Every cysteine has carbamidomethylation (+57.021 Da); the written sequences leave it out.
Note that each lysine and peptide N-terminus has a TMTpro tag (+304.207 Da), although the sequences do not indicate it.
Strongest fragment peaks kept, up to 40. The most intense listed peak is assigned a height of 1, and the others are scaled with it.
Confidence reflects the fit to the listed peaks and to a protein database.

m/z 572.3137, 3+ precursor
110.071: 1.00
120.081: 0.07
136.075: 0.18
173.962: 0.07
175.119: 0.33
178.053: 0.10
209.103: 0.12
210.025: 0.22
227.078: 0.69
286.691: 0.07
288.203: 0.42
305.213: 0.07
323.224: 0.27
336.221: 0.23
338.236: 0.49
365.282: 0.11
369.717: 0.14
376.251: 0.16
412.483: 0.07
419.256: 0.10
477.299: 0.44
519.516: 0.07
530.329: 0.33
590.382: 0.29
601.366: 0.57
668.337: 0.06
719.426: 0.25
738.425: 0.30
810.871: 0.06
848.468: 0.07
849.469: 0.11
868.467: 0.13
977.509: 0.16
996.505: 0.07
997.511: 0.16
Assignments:
ion	m/z
imm H	110.071
y1	175.119
internal-HA	209.103
y2	288.203
intact tag	305.213
y6++	369.717
b1	376.251
b2	477.299
y4	530.329
b3	590.382
y5	601.366
b4	719.426
y6	738.425
b5	848.468
b6	977.509
y8	996.505
Shortlist:
#1 ATIEEEHALELR (near certain)
Modifications: only the fixed ones | Precursor error: -1.7 ppm | Matched intensity: 59% | Bonds covered: 10 of 11 | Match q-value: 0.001 | Precursor neutral mass: 1713.919 Da | Residues the ladder does not order: L9-E10

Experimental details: Digestion was done with trypsin. Instrument used: Orbitrap Exploris 480. These are deconvoluted peaks, so an ion of higher charge, the precursor included, can appear at its 1+ m/z.